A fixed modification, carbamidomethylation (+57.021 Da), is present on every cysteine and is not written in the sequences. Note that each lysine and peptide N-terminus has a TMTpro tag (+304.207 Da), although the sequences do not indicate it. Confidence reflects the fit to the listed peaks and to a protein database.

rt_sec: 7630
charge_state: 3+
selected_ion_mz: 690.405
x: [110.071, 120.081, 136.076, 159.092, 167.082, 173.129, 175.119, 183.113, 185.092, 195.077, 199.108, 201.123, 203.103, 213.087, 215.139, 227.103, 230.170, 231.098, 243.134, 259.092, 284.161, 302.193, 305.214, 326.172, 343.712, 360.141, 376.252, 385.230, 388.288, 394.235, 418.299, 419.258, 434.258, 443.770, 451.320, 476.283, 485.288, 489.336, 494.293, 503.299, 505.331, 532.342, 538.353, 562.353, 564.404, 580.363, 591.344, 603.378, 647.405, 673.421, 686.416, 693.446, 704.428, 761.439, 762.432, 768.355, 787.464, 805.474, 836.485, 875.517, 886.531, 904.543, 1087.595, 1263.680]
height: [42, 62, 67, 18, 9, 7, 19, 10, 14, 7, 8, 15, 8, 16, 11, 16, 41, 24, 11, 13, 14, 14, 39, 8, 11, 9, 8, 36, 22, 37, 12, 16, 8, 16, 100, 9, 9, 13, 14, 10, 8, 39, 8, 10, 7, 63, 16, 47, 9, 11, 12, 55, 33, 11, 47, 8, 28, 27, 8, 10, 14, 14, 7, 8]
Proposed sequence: NLATTVTEEILEK
Reliability: 99%
Monoisotopic mass: 2068.1913 Da
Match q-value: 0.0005
Source protein: Heterogeneous nuclear ribonucleoprotein R (HNRNPR, O43390)
Protein positions: 347-359
Residues whose order the peaks leave open: T7-E9
Fragment assignments: 451.320 y1 | 580.363 y2 | 693.446 y3 | 603.378 b3 | 532.342 b2 | 305.214 whole tag | 704.428 b4 | 787.464 b5-H2O | 805.474 b5 | 419.258 b1 | 904.543 b6 | 886.531 b6-H2O | 686.416 b4-H2O | 562.353 y2-H2O | 360.141 int(TEE) | 1263.680 b9

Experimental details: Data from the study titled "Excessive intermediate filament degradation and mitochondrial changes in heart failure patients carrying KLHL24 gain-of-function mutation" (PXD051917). The specimen is from Homo sapiens. The sample was digested using trypsin. Instrument: Orbitrap Exploris 480, HCD.